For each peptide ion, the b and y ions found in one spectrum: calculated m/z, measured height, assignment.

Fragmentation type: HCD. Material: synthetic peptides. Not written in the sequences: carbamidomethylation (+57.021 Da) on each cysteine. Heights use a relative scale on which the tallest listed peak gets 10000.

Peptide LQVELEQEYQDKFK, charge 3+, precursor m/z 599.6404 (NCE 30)
(147.113 3469) <y1>
(242.150 8579) <b2>
(294.181 925) <y2>
(341.218 524) <b3>
(422.276 685) <y3>
(537.303 1770) <y4>
(543.267 1345) <y8++>
(607.788 1035) <y9++>
(664.330 3184) <y10++>
(665.362 993) <y5>
(728.851 3042) <y11++>
(778.386 10000) <y12++>
(828.425 2573) <y6>
(957.468 2981) <y7>
(1085.526 2505) <y8>
(1214.569 1172) <y9>

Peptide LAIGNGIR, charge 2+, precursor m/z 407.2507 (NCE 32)
(175.119 1252) <y1>
(185.128 3037) <b2>
(288.203 217) <y2>
(298.213 50) <b3>
(315.190 204) <y6++>
(345.224 603) <y3>
(355.234 27) <b4>
(459.267 1235) <y4>
(516.289 10000) <y5>
(526.298 29) <b6>
(629.373 9316) <y6>
(700.410 5176) <y7>

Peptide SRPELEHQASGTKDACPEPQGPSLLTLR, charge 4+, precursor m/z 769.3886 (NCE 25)
(175.119 1210) <y1>
(400.255 723) <y7++>
(425.214 776) <b7++>
(489.244 2086) <b8++>
(502.335 582) <y4>
(524.762 1797) <b9++>
(541.322 10000) <y10++>
(568.278 714) <b10++>
(589.941 845) <b16+++>
(615.419 599) <y5>
(622.292 909) <b17+++>
(665.306 8052) <b18+++>
(711.360 1104) <b13++>
(712.362 2168) <b6>
(740.343 1582) <b20+++>
(759.350 880) <b21+++>
(768.874 994) <b14++>
(799.504 2576) <y7>
(849.421 2620) <b7>
(856.525 5615) <y8>
(884.408 2769) <b16++>
(977.480 1624) <b8>
(997.455 6499) <b18++>
(1048.517 2095) <b9>
(1081.636 6978) <y10>
(1307.732 545) <y12>